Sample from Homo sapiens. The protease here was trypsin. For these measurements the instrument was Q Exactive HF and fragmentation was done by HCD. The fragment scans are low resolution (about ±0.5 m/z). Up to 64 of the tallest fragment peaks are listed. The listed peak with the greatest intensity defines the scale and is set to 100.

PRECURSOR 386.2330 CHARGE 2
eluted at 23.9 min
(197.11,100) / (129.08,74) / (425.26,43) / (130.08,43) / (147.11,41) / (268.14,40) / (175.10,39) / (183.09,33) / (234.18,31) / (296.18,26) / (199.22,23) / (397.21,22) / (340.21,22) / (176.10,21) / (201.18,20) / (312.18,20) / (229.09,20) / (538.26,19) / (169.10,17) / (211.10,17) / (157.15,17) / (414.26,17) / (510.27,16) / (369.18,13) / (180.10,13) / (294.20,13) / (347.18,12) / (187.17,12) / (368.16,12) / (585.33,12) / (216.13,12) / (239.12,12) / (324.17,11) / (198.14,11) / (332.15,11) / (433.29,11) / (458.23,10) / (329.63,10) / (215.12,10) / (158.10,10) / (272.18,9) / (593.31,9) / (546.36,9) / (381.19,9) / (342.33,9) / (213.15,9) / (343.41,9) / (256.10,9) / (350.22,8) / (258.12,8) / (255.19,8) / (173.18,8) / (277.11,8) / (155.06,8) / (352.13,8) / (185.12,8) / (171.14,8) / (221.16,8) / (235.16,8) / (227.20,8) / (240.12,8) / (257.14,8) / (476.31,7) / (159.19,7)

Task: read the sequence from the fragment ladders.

The neutral mass calculated from the precursor m/z 386.2330 and charge 2+ is 770.451 Da.

y series from the C-terminal end, starting value H2O + H+ (19.018):
y1 147.11: +128.09 = K/Q
y2 234.18: +87.07 = S
y3 347.18: +113.00 = L/I
y4 476.31: +129.13 = E
Final y -> MH+: 295.15 = a stretch that the mass alone does not identify

b ions read from the N-terminal end; the starting point is a proton (1.007):
b2 197.11: +196.10 = maybe P + V; order not shown
b3 296.18: +99.07 = V
b4 425.26: +129.08 = E
b5 538.26: +113.00 = L/I
From the final b ion to the full peptide (MH+, water subtracted): 215.19 = maybe K/Q + S, or N + T; order not shown

Reading, N- to C-terminus: [196.10]VELS(K/Q) (unresolved stretches are given as masses). Each L may be isoleucine.

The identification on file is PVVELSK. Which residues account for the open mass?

- PV: calculated 196.121, observed 196.10
The peptide's calculated mass is 770.454 Da.

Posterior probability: 95%
Peak labels: [(197.11, "b2"), (129.08, "y1-18"), (425.26, "b4"), (147.11, "y1"), (268.14, "a3"), (234.18, "y2"), (296.18, "b3"), (538.26, "b5"), (169.10, "a2"), (347.18, "y3"), (216.13, "y2-18"), (458.23, "y4-18"), (476.31, "y4")]